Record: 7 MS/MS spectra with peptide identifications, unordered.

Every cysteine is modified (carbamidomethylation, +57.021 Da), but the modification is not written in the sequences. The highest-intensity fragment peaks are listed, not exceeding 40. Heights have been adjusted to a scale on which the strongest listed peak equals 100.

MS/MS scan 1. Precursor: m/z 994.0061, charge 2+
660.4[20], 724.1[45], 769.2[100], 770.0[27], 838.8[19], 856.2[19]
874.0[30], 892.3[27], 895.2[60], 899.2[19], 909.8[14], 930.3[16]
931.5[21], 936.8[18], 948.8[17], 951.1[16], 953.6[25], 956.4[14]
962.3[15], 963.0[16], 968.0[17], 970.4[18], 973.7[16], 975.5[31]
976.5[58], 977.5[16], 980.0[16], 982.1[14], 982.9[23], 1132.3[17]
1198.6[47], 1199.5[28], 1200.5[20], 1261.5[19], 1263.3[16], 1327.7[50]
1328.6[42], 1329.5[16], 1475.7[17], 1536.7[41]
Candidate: VVLSNM(+15.99)PVEAEEIIGNEK
How sure: 90%
Also possible: none close
Mods: oxidation on M6
Assignments:
660.4[20] b6+, 724.1[45] ?, 769.2[100] ?, 770.0[27] ?, 838.8[19] ?, 856.2[19] ?
874.0[30] ?, 892.3[27] ?, 895.2[60] y16++, 899.2[19] ?, 909.8[14] ?, 930.3[16] ?
931.5[21] y8+, 936.8[18] ?, 948.8[17] ?, 951.1[16] ?, 953.6[25] ?, 956.4[14] ?
962.3[15] ?, 963.0[16] ?, 968.0[17] ?, 970.4[18] ?, 973.7[16] ?, 975.5[31] ?
976.5[58] ?, 977.5[16] ?, 980.0[16] ?, 982.1[14] ?, 982.9[23] ?, 1132.3[17] ?
1198.6[47] ?, 1199.5[28] ?, 1200.5[20] ?, 1261.5[19] ?, 1263.3[16] ?, 1327.7[50] y12+
1328.6[42] y12+ iso1, 1329.5[16] ?, 1475.7[17] ?, 1536.7[41] ?

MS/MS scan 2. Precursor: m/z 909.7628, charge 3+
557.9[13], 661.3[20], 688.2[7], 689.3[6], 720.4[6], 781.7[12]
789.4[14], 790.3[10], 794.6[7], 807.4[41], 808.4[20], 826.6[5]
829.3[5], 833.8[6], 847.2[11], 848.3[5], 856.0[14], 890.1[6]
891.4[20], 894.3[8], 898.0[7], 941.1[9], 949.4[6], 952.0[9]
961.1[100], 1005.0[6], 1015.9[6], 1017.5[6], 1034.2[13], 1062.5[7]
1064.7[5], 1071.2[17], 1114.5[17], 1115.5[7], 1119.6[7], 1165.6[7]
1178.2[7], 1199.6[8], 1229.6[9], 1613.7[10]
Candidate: LTGTDVGYPGGFWFDPLGWGSGSPEK
How sure: 90%
Also possible: none close
Mods: none
Assignments:
557.9[13] y11++, 661.3[20] y7+, 688.2[7] ?, 689.3[6] ?, 720.4[6] ?, 781.7[12] y14++
789.4[14] b8-H2O+, 790.3[10] ?, 794.6[7] ?, 807.4[41] b8+ or b15++, 808.4[20] ?, 826.6[5] ?
829.3[5] y8-H2O+, 833.8[6] ?, 847.2[11] ?, 848.3[5] ?, 856.0[14] ?, 890.1[6] ?
891.4[20] ?, 894.3[8] ?, 898.0[7] ?, 941.1[9] b18++, 949.4[6] ?, 952.0[9] y18-H2O++
961.1[100] y18++, 1005.0[6] ?, 1015.9[6] ?, 1017.5[6] y10+, 1034.2[13] b19++, 1062.5[7] ?
1064.7[5] ?, 1071.2[17] y20++, 1114.5[17] y11+, 1115.5[7] y11+ iso1, 1119.6[7] ?, 1165.6[7] b12+
1178.2[7] ?, 1199.6[8] ?, 1229.6[9] y12+, 1613.7[10] b15+

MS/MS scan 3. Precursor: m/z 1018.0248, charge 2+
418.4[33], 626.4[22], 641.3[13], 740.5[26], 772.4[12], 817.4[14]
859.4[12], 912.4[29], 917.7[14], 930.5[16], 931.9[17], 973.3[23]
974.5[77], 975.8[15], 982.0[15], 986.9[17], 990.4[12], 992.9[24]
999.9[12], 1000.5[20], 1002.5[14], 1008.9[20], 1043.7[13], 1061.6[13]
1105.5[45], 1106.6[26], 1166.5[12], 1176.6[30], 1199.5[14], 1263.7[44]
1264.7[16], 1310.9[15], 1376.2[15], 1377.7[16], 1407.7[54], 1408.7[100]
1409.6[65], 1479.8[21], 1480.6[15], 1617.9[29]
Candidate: DLMVTVLSAMGEEQISAIK
How sure: 90%
Also possible: none close
Mods: none
Assignments:
418.4[33] y4+, 626.4[22] ?, 641.3[13] b6-H2O+, 740.5[26] ?, 772.4[12] b7+, 817.4[14] ?
859.4[12] b8+, 912.4[29] b9-H2O+, 917.7[14] ?, 930.5[16] b9+, 931.9[17] ?, 973.3[23] ?
974.5[77] y9+, 975.8[15] ?, 982.0[15] ?, 986.9[17] ?, 990.4[12] ?, 992.9[24] ?
999.9[12] ?, 1000.5[20] ?, 1002.5[14] ?, 1008.9[20] prec-H2O++, 1043.7[13] ?, 1061.6[13] b10+
1105.5[45] y10+, 1106.6[26] y10+ iso1, 1166.5[12] ?, 1176.6[30] y11+, 1199.5[14] ?, 1263.7[44] y12+
1264.7[16] y12+ iso1, 1310.9[15] ?, 1376.2[15] ?, 1377.7[16] ?, 1407.7[54] ?, 1408.7[100] ?
1409.6[65] ?, 1479.8[21] ?, 1480.6[15] ?, 1617.9[29] b15+

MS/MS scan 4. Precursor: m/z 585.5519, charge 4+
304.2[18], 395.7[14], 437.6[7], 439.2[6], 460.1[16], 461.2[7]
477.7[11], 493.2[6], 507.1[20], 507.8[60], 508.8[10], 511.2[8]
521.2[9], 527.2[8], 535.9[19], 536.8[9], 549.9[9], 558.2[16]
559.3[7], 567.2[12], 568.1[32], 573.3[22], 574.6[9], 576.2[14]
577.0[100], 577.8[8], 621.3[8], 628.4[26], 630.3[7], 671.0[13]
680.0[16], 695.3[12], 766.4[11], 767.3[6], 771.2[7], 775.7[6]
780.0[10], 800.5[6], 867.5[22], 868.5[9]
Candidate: EQAKPVQEAVEKPDSDKPTSR
How sure: 90%
Also possible: none close
Mods: none
Assignments:
304.2[18] ?, 395.7[14] y7++, 437.6[7] ?, 439.2[6] b4-H2O+, 460.1[16] y4+, 461.2[7] y4+ iso1
477.7[11] ?, 493.2[6] ?, 507.1[20] ?, 507.8[60] ?, 508.8[10] ?, 511.2[8] ?
521.2[9] ?, 527.2[8] ?, 535.9[19] ?, 536.8[9] ?, 549.9[9] ?, 558.2[16] ?
559.3[7] ?, 567.2[12] ?, 568.1[32] ?, 573.3[22] ?, 574.6[9] ?, 576.2[14] ?
577.0[100] ?, 577.8[8] ?, 621.3[8] ?, 628.4[26] y17+++, 630.3[7] y11++, 671.0[13] ?
680.0[16] y12++, 695.3[12] ?, 766.4[11] b14-H2O++, 767.3[6] ?, 771.2[7] ?, 775.7[6] b14++
780.0[10] y14++, 800.5[6] ?, 867.5[22] b16-H2O++, 868.5[9] ?

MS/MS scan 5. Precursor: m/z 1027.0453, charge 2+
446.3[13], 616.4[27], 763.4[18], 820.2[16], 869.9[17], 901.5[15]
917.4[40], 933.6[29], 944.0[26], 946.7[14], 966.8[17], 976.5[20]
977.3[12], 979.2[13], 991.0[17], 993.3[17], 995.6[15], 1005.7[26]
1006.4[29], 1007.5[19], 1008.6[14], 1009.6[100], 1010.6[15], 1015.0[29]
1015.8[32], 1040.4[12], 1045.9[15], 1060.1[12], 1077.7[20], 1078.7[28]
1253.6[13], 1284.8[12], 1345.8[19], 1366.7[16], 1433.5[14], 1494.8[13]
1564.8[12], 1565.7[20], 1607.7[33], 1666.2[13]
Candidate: LYLVMDQLADQFGIGTLR
How sure: 90%
Also possible: none close
Mods: none
Assignments:
446.3[13] y4+, 616.4[27] y6+, 763.4[18] y7+, 820.2[16] ?, 869.9[17] ?, 901.5[15] ?
917.4[40] ?, 933.6[29] ?, 944.0[26] ?, 946.7[14] ?, 966.8[17] ?, 976.5[20] b8+
977.3[12] b8+ iso1, 979.2[13] ?, 991.0[17] ?, 993.3[17] ?, 995.6[15] ?, 1005.7[26] ?
1006.4[29] y9+, 1007.5[19] y9+ iso1, 1008.6[14] ?, 1009.6[100] ?, 1010.6[15] ?, 1015.0[29] ?
1015.8[32] ?, 1040.4[12] ?, 1045.9[15] ?, 1060.1[12] ?, 1077.7[20] ?, 1078.7[28] ?
1253.6[13] ?, 1284.8[12] ?, 1345.8[19] ?, 1366.7[16] ?, 1433.5[14] ?, 1494.8[13] b13+
1564.8[12] y14+, 1565.7[20] ?, 1607.7[33] b14+, 1666.2[13] ?

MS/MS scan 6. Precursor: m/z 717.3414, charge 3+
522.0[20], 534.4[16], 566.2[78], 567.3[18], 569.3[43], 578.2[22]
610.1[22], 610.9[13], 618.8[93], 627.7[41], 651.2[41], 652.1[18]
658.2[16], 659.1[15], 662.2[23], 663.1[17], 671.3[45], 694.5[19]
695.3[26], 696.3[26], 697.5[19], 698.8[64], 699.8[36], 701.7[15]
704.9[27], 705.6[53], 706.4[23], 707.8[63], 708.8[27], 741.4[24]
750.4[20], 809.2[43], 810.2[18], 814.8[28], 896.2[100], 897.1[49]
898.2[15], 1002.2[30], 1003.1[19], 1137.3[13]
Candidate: VAHIEQGGEFSVSSAEDM(+15.99)LK
How sure: 90%
Also possible: none close
Mods: oxidation on M18
Assignments:
522.0[20] y4+, 534.4[16] ?, 566.2[78] ?, 567.3[18] ?, 569.3[43] b11-H2O++, 578.2[22] b11++
610.1[22] ?, 610.9[13] ?, 618.8[93] b12-H2O++, 627.7[41] b12++, 651.2[41] y5+, 652.1[18] y5+ iso1
658.2[16] ?, 659.1[15] ?, 662.2[23] ?, 663.1[17] ?, 671.3[45] b13++, 694.5[19] ?
695.3[26] ?, 696.3[26] ?, 697.5[19] ?, 698.8[64] ?, 699.8[36] ?, 701.7[15] ?
704.9[27] ?, 705.6[53] ?, 706.4[23] ?, 707.8[63] ?, 708.8[27] ?, 741.4[24] b15-H2O++
750.4[20] b15++, 809.2[43] y7+, 810.2[18] y7+ iso1, 814.8[28] b16++, 896.2[100] y8+, 897.1[49] y8+ iso1
898.2[15] ?, 1002.2[30] b19++, 1003.1[19] ?, 1137.3[13] ?

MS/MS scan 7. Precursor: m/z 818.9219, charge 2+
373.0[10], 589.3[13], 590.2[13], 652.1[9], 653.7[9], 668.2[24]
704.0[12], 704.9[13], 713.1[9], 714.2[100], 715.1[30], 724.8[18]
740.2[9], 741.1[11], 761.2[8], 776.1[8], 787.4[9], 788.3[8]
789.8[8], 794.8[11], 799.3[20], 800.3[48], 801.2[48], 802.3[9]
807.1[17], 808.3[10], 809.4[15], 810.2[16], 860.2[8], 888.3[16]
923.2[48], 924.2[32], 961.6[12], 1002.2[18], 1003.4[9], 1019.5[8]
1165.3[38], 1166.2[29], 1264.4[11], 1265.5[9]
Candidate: GMLAVYNALDEQGKK
How sure: 99%
Also possible: none close
Mods: none
Assignments:
373.0[10] b4+, 589.3[13] y5+, 590.2[13] ?, 652.1[9] ?, 653.7[9] ?, 668.2[24] y12++
704.0[12] y6+, 704.9[13] ?, 713.1[9] ?, 714.2[100] ?, 715.1[30] ?, 724.8[18] y13++
740.2[9] ?, 741.1[11] ?, 761.2[8] ?, 776.1[8] ?, 787.4[9] ?, 788.3[8] ?
789.8[8] ?, 794.8[11] ?, 799.3[20] ?, 800.3[48] ?, 801.2[48] ?, 802.3[9] ?
807.1[17] ?, 808.3[10] ?, 809.4[15] ?, 810.2[16] ?, 860.2[8] ?, 888.3[16] y8+
923.2[48] ?, 924.2[32] ?, 961.6[12] ?, 1002.2[18] y9+, 1003.4[9] y9+ iso1, 1019.5[8] ?
1165.3[38] y10+, 1166.2[29] y10+ iso1, 1264.4[11] y11+, 1265.5[9] y11+ iso1

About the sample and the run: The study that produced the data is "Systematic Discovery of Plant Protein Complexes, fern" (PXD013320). Source organism: Ceratopteris richardii. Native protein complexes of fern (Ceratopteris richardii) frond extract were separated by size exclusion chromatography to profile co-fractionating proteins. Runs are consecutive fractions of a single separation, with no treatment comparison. The enzyme used for digestion was trypsin. Run on Orbitrap Fusion. Expect fragment mass errors of up to 0.5 m/z.